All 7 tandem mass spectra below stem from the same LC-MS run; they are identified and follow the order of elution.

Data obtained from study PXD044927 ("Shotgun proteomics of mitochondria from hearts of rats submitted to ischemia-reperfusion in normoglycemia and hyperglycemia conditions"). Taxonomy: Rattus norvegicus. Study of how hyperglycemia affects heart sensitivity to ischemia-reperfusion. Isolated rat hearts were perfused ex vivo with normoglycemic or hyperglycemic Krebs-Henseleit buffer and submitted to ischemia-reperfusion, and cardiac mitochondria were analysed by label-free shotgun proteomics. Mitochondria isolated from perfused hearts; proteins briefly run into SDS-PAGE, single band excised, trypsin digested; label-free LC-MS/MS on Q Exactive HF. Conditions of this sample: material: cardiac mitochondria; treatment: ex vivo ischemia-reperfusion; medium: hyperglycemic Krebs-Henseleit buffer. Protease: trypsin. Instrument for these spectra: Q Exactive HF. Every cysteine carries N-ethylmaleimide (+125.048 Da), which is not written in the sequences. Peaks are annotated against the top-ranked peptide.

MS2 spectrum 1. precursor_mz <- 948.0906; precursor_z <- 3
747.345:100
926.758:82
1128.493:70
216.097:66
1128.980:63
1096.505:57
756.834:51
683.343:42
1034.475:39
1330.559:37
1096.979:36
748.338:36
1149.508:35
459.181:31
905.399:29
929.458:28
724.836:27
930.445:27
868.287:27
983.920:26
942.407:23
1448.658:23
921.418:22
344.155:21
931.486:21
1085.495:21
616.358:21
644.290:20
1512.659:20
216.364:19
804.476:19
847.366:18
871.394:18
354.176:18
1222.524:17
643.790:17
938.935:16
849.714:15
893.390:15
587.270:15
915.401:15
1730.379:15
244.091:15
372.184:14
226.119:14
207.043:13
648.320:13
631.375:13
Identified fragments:
ion	m/z
y6	747.35
y9 +SSI	1034.48
y10 +D	1149.51
y11++ +H	643.79
y13 +PE	1512.66
y13++	756.83
y16++ +TGA	871.39
y21++	1128.49
b2 +SQ	216.10
b3 +Q	344.16
b4 +D	459.18
b5 +K	587.27
b13	1330.56
b16++ +PEH	847.37
b21++	1096.98
y6-CH4SO	683.34
y8-H2O	929.46
y8-NH3	930.45
y13-CH4SO	1448.66
y13-CH4SO++	724.84
y13-NH3++	748.34
p-NH3+++	942.41
int(QD)	244.09
int(QDK)	372.18
y11++ 13C	644.29
Peptide matches:
* SQQDKPQSDSTGAPEHDSSIPEQM(ox)AR (fairly high, 90%)
Monoisotopic mass: 2841.2471 Da
Intensity explained: 59%
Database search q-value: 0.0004
Protein: Similar to RIKEN cDNA 2310042D19 (Perm1, A6IUW7)
Organism: Rattus norvegicus
Order taken from the database: S1-Q2, P6-S10, T11-A13, P14-E15, S18-I20, E22-R26

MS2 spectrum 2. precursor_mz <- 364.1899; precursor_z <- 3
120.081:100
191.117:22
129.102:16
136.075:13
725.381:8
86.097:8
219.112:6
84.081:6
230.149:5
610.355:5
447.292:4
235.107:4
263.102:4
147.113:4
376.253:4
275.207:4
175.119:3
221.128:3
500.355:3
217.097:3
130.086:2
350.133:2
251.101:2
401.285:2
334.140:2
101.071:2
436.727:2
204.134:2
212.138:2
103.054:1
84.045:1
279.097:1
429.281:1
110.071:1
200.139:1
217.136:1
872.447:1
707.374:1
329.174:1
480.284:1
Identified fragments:
ion	m/z
y1 +K	147.11
y2 +K	275.21
y3 +T	376.25
y4 +A	447.29
y5 +Y	610.36
y6 +D	725.38
y7 +F	872.45
y7++	436.73
b2 +FA	219.11
y1-H2O	129.10
y1-NH3	130.09
y4-H2O	429.28
y6-H2O	707.37
a2	191.12
int(TK-H2O)	212.14
int(TK)	230.15
int(YA)	235.11
int(DY-CO)	251.10
int(FD)	263.10
int(DY)	279.10
int(AFD)	334.14
int(DYA)	350.13
K-NH3 immonium	84.08
F immonium	120.08
Y immonium	136.08
Peptide matches:
* FAFDYATKK (high, 99%)
Monoisotopic mass: 1089.5495 Da
Intensity explained: 87%
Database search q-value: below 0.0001
Protein: Isocitrate dehydrogenase [NAD] subunit beta, mitochondrial (Idh3B, Q68FX0)
Organism: Rattus norvegicus
Order taken from the database: F1-A2

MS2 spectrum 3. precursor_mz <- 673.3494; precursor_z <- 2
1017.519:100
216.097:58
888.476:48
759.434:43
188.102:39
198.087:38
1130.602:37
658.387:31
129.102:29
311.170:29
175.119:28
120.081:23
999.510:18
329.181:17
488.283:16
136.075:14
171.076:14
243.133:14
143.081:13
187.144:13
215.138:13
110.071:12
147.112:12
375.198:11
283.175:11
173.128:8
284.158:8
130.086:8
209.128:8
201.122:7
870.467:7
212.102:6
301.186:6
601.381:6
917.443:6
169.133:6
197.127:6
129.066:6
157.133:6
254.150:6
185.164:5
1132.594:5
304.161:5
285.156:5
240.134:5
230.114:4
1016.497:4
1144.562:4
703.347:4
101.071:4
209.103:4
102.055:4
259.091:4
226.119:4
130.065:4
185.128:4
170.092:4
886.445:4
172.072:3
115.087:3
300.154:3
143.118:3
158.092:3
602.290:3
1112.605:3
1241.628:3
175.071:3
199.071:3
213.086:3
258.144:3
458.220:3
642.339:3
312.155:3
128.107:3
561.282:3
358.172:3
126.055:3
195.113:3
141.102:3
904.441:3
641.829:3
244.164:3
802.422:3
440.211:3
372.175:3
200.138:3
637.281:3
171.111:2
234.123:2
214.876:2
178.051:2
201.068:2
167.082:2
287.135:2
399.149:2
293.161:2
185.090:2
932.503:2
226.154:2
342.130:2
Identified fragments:
ion	m/z
y1 +R	175.12
y2 +E	304.16
y3 +A	375.20
y4 +L	488.28
y6 +GI	658.39
y7 +T	759.43
y8 +E	888.48
y9 +E	1017.52
y10 +I	1130.60
b2 +NT	216.10
b3 +I	329.18
b4 +E	458.22
y1-NH3	158.09
y2-NH3	287.14
y3-NH3	358.17
y8-H2O	870.47
y9-H2O	999.51
b2-H2O	198.09
b2-NH3	199.07
b3-H2O	311.17
b3-NH3	312.16
b4-H2O	440.21
a2	188.10
a3	301.19
int(GI-CO)	143.12
int(LA-CO)	157.13
int(GI)	171.11
int(LA)	185.13
int(TI-CO)	187.14
int(TI-H2O)	197.13
int(TI)	215.14
int(IE)	243.13
int(EE)	259.09
int(IEE)	372.18
E immonium	102.06
Peptide matches:
* NTIEETGILAER (high, 99%)
Monoisotopic mass: 1344.6885 Da
Intensity explained: 64%
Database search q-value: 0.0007
Protein: Laminin subunit gamma-1 (Lamc1, F1MAA7)
Organism: Rattus norvegicus
Order taken from the database: N1-T2, G7-I8

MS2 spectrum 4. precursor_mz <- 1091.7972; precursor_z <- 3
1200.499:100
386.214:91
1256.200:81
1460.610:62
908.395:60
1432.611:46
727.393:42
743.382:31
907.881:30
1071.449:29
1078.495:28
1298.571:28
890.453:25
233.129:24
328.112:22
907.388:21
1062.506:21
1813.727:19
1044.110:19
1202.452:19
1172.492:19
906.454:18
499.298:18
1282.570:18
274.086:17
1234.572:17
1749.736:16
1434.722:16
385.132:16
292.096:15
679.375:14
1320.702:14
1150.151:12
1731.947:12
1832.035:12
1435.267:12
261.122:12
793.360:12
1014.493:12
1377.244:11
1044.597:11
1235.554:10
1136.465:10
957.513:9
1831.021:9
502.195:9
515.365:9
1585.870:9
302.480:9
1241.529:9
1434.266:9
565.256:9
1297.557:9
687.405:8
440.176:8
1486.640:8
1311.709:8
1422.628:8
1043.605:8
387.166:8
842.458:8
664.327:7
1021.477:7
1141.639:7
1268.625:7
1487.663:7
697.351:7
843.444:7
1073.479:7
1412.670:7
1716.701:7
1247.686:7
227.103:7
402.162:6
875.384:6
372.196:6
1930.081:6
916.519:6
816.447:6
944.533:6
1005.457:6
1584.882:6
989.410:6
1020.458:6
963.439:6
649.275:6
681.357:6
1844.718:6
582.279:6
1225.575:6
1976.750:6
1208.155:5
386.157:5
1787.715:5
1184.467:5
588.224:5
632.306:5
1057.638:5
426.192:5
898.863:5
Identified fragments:
ion	m/z
y3 +PNR	386.21
y4 +L	499.30
y6 +PM(ox)	743.38
y6++	372.20
y7 +Y	906.45
y8 +D	1021.48
y9 +G	1078.50
y11 +GY	1298.57
y13 +GM	1486.64
y15 +DD	1716.70
y16 +P	1813.73
y16++	907.39
b4	565.26
b5 +V	664.33
b6 +E	793.36
b7 +D	908.40
b8 +Y	1071.45
b9 +E	1200.50
b10 +P	1297.56
b10++	649.28
b11 +Y	1460.61
b14 +PDD	1787.72
b15 +G	1844.72
b20++	1184.47
y9-CH4SO	1014.49
y16-CH4SO++	875.38
y16-NH3++	898.86
a11	1432.61
int(PDD)	328.11
int(PDDG)	385.13
int(PYPDD)	588.22
Peptide matches:
* YNMRVEDYEPYPDDGMGYGDYPM(ox)LPNR (fairly high, 85%)
* YNMRVEDYEPYPDDGM(ox)GYGDYPMLPNR (very low, 10%)
These differ only in where the modification sits.
Monoisotopic mass: 3272.3525 Da
Intensity explained: 47%
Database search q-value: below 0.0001
Protein: NADH dehydrogenase [ubiquinone] 1 beta subcomplex subunit 8, mitochondrial (Ndufb8, B2RYS8)
Organism: Rattus norvegicus
Order taken from the database: Y1-R4, G17-Y18, P22-M23, P25-R27

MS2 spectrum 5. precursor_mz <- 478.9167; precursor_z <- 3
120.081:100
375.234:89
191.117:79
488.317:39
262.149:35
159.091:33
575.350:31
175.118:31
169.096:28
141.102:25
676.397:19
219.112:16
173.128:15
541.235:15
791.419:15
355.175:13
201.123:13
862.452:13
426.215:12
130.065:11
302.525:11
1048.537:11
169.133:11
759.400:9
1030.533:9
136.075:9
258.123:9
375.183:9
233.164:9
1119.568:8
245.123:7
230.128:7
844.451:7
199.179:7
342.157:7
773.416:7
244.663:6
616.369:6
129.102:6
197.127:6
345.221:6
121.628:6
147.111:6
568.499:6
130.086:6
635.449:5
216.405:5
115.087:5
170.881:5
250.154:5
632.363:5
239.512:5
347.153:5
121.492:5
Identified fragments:
ion	m/z
y1 +R	175.12
y2 +S	262.15
y3 +L	375.23
y4 +I	488.32
y4++	244.66
y5 +S	575.35
y6 +T	676.40
y7 +D	791.42
y8 +A	862.45
y9 +W	1048.54
y10 +A	1119.57
b2 +AF	219.11
y2-NH3	245.12
y7-H2O	773.42
y8-H2O	844.45
y9-H2O	1030.53
a2	191.12
int(PA-CO)	141.10
int(PA)	169.10
int(SI-CO)	173.13
int(SI)	201.12
int(AW-CO)	230.13
int(AW)	258.12
int(PAW)	355.18
int(PAWA)	426.22
int(PAWAD)	541.24
F immonium	120.08
W immonium	159.09
Peptide matches:
* AFPAWADTSILSR (high, 99%)
Monoisotopic mass: 1433.7303 Da
Intensity explained: 80%
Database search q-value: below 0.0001
Protein: Methylmalonate-semialdehyde/malonate-semialdehyde dehydrogenase [acylating], mitochondrial (Aldh6a1, Q02253)
Organism: Rattus norvegicus
Order taken from the database: A1-F2

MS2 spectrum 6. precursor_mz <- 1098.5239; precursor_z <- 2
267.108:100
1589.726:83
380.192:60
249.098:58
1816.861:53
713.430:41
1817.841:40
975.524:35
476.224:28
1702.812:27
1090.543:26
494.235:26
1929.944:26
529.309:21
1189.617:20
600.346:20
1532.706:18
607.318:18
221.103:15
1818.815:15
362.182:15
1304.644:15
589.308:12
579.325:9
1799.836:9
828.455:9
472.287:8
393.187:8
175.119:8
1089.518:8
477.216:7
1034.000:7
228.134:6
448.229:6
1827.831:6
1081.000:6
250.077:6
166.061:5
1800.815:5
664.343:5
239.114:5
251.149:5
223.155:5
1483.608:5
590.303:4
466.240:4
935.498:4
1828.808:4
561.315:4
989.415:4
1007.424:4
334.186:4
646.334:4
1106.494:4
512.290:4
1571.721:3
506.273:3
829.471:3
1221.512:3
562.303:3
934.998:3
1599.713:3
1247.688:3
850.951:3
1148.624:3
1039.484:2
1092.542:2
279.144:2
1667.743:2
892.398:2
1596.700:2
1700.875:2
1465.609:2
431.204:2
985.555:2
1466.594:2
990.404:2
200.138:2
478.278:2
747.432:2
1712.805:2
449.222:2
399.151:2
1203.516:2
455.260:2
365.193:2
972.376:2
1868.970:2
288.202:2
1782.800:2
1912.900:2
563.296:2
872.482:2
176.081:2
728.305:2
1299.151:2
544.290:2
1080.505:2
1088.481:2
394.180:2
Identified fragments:
ion	m/z
y1 +R	175.12
y2 +I	288.20
y4 +PS	472.29
y5 +G	529.31
y6 +A	600.35
y7 +I	713.43
y8 +D	828.46
y9 +F	975.52
y10 +D	1090.54
y11 +V	1189.62
y12 +D	1304.64
y13 +C	1532.71
y14 +G	1589.73
y15 +L	1702.81
y16 +N	1816.86
y17 +I	1929.94
y18++ +H	1034.00
b2 +EH	267.11
b3 +I	380.19
b4 +N	494.24
b5 +L	607.32
b6 +G	664.34
b7 +C	892.40
b8 +D	1007.42
b9 +V	1106.49
b10 +D	1221.51
b12 +FD	1483.61
b13 +I	1596.70
b14 +A	1667.74
y4-NH3	455.26
y14-H2O	1571.72
y16-NH3	1799.84
y17-NH3	1912.90
b2-H2O	249.10
b3-H2O	362.18
b4-H2O	476.22
b5-H2O	589.31
b6-H2O	646.33
b8-H2O	989.42
b8-NH3	990.40
b9-H2O	1088.48
b10-H2O	1203.52
b12-H2O	1465.61
b12-NH3	1466.59
a2	239.11
a4	466.24
a5	579.33
p-H2O++	1089.52
int(IN-CO)	200.14
int(HI-CO)	223.16
int(IN)	228.13
int(HI)	251.15
int(HIN)	365.19
int(HINL)	478.28
Peptide matches:
* EHINLGCDVDFDIAGPSIR (high, 99%)
Monoisotopic mass: 2195.0317 Da
Intensity explained: 80%
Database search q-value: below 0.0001
Protein: Non-selective voltage-gated ion channel VDAC1 (Vdac1, Q9Z2L0)
Organism: Rattus norvegicus
Order taken from the database: P16-S17

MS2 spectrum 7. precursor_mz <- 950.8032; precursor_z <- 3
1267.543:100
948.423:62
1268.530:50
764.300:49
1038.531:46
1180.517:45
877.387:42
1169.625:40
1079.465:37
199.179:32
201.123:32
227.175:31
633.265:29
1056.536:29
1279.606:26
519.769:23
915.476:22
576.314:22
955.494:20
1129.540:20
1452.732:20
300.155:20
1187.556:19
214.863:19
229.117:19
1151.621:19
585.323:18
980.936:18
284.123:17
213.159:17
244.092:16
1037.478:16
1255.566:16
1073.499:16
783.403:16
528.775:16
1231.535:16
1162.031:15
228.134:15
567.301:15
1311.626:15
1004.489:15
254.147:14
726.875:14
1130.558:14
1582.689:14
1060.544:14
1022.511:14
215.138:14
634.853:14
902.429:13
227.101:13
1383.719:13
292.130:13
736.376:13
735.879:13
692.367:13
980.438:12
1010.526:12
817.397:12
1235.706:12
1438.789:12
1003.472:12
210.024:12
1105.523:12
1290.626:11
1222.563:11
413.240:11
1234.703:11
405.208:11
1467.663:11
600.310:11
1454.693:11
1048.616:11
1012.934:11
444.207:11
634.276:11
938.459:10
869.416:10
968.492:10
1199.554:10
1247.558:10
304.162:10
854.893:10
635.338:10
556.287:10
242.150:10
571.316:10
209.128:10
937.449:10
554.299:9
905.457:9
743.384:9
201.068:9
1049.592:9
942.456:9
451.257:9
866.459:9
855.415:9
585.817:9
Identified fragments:
ion	m/z
y2 +ER	304.16
y3 +T	405.21
y4 +C	633.27
y5 +M	764.30
y6 +L	877.39
y7 +A	948.42
y8 +M	1079.47
y9 +T	1180.52
y10 +S	1267.54
y10++	634.28
y12 +SI	1467.66
y13 +D	1582.69
b5	556.29
b8 +GGL	783.40
b10 +TA	955.49
b11 +T	1056.54
b11++	528.78
b12 +L	1169.63
b12++	585.32
b13++ +V	634.85
b14 +D	1383.72
b14++	692.37
b15++ +S	735.88
b9-H2O	866.46
b11-H2O	1038.53
b11-H2O++	519.77
b12-H2O	1151.62
b12-H2O++	576.31
b15-H2O	1452.73
b15-H2O++	726.88
int(SI)	201.12
int(LV)	213.16
int(TL)	215.14
int(GGL)	228.13
b15++ 13C	736.38
Peptide matches:
* FGTLHGGLTATLVDSISTMALMCTER (high, 99%)
Monoisotopic mass: 2849.3762 Da
Intensity explained: 49%
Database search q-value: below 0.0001
Protein: Acyl-coenzyme A thioesterase 13 (Acot13, A6KLF5)
Organism: Rattus norvegicus
Order taken from the database: F1-H5, G6-L8, T9-A10, E25-R26